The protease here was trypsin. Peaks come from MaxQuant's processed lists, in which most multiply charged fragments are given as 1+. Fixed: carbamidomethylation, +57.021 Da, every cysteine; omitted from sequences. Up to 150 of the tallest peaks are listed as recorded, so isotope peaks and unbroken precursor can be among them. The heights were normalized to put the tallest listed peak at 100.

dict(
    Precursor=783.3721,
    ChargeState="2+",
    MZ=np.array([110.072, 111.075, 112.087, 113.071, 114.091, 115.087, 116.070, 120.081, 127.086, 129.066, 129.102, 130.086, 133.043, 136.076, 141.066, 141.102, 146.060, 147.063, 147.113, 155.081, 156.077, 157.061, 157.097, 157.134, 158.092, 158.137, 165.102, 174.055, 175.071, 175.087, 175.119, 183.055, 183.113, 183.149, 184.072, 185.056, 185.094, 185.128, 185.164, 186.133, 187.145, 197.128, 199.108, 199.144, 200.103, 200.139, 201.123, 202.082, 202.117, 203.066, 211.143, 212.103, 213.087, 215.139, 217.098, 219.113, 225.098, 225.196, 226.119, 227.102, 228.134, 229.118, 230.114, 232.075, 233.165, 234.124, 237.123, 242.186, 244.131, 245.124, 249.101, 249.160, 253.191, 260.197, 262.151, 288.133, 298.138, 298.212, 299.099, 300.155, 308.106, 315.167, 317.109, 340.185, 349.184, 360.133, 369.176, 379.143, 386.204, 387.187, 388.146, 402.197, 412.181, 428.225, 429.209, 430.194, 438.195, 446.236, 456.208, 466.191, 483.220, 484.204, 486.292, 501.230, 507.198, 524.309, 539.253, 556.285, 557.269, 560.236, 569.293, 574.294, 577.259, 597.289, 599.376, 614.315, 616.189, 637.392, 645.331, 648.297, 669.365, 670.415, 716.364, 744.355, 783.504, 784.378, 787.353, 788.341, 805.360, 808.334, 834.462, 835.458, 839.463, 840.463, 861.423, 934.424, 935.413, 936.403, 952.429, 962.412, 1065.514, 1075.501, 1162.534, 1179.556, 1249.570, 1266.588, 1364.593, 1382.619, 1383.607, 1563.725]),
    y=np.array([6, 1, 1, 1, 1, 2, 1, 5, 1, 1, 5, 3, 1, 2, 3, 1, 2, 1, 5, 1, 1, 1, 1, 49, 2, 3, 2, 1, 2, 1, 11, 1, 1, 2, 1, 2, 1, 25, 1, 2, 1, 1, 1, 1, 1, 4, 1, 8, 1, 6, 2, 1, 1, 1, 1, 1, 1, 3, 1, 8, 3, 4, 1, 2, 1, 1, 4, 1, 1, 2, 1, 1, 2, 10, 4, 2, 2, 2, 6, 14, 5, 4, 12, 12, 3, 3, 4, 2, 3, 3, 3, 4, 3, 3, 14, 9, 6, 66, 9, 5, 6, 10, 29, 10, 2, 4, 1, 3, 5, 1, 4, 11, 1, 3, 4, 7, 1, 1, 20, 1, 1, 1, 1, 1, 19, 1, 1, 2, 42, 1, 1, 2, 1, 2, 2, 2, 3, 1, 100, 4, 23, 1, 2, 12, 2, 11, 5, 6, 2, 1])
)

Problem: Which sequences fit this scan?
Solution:
1. AIDSNIFCAQPSSR (firm, 99%)

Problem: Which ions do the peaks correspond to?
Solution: y8 at 952.429 | y4 at 446.236 | a2 at 157.134 | y7 at 805.360 | b2 at 185.128 | y9 at 1065.514 | y6 at 645.331 | b3 at 300.155 | y4-NH3 at 429.209 | y10 at 1179.556 | DSN internal at 317.109 | y5 at 574.294 | y11 at 1266.588 | y1 at 175.119 | b5-NH3 at 484.204 | b5 at 501.230 | IDSN internal at 430.194 | SN internal at 202.082 | b6 at 614.315 | DS internal at 203.066 | b5-H2O at 483.220 | DSN-H2O internal at 299.099 | imm. F at 120.081 | FC internal at 308.106 | y5-NH3 at 557.269 | y12-NH3 at 1364.593 | b4-H2O at 369.176 | ID internal at 229.118 | SNI internal at 315.167 | y2 at 262.151 | NI-CO internal at 200.139 | b6-NH3 at 597.289 | b4 at 387.187 | NI internal at 228.134 | y5-H2O at 556.285 | y3 at 349.184 | CAQ internal at 360.133 | y4-H2O at 428.225 | a2 M+1 at 158.137 | FCA internal at 379.143 | SS internal at 175.071 | FCAQ internal at 507.198 | y1-NH3 at 158.092 | y2-NH3 at 245.124 | y7-NH3 at 788.341 | CA internal at 232.075 | y11-NH3 at 1249.570 | DS-H2O internal at 185.056 | y10-NH3 at 1162.534 | b2 M+1 at 186.133 | y8-H2O at 934.424 | PS internal at 185.094 | imm. C(cam) at 133.043 | ID-CO internal at 201.123 | SS-H2O internal at 157.061 | SN-H2O internal at 184.072 | b7-NH3 at 744.355 | AQ internal at 200.103 | imm. R-NH3 at 112.087 | y7-H2O at 787.353 | PS-CO internal at 157.097 | QP internal at 226.119

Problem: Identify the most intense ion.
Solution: m/z 952.429: y8, the last 8 residues (FCAQPSSR), charge 1+.

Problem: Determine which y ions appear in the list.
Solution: y1, y2, y3, y4, y5, y6, y7, y8, y9, y10 and y11.